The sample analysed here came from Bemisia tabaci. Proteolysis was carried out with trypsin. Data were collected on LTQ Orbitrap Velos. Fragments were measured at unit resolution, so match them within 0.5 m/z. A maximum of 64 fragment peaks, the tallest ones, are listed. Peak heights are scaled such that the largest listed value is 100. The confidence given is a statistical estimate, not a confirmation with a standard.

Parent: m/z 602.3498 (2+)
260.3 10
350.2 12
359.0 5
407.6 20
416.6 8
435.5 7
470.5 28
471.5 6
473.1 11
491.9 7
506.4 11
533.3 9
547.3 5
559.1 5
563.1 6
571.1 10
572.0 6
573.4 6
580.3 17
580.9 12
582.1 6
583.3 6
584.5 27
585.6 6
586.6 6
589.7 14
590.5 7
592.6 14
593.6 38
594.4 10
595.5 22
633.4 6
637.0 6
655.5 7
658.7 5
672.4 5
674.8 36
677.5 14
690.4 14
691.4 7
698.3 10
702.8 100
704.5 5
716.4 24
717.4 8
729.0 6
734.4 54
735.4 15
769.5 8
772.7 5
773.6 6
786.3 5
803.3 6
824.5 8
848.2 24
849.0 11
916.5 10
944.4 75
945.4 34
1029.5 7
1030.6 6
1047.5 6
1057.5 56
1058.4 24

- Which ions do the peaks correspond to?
    260.3 y2
  470.5 y4
  471.5 y4+i
  571.1 y5
  593.6 prec-H2O²⁺
  633.4 b5
  655.5 y6-NH3
  672.4 y6
  716.4 b6-H2O
  734.4 b6
  735.4 b6+i
  769.5 y7
  916.5 y8
  944.4 b8
  945.4 b8+i
  1047.5 y9
  1057.5 b9
  1058.4 b9+i

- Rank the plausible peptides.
  1. RMFPTTPLIK - 99%